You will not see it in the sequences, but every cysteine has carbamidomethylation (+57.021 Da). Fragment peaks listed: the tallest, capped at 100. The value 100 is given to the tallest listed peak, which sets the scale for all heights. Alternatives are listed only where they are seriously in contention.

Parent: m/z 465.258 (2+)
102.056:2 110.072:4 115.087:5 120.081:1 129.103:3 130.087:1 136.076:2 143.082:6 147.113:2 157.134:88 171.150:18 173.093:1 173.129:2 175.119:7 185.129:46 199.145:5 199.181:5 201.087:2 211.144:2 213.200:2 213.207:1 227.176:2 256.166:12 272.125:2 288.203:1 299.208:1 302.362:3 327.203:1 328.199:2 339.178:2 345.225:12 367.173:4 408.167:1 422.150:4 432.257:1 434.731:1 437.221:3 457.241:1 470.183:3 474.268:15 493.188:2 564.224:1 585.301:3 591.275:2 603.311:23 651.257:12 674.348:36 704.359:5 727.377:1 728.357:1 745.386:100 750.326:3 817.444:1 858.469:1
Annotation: y1 +R at 175.119 | y2 +I at 288.203 | y3 +G at 345.225 | y4 +E at 474.268 | y5 +E at 603.311 | y6 +A at 674.348 | y7 +A at 745.386 | y8 +L at 858.469 | b2 +AL at 185.129 | b3 +A at 256.166 | b4 +A at 327.203 | y3-NH3 at 328.199 | y4-NH3 at 457.241 | y5-H2O at 585.301 | y7-H2O at 727.377 | y7-NH3 at 728.357 | a2 at 157.134 | a4 at 299.208 | int(AA-CO) at 115.087 | int(AA) at 143.082 | int(AE-CO) at 173.093 | int(AE) at 201.087 | int(AAE) at 272.125 | E immonium at 102.056
Top hit: ALAAEEGIR
Confidence: 0.99
Mods: none | Elemental formula: C39H68N12O14 | Intensity explained: 79% | Bonds covered: 8 of 8 | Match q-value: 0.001 | Source protein: Cell division protein FtsZ (ftsZ, Q5ZSB0) | Stretches of unproven order: none

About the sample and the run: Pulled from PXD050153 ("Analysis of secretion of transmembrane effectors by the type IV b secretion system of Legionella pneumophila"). Source organism: Legionella pneumophila. The proteins underwent trypsin digestion. Precursors were fragmented using HCD; instrument: Q Exactive.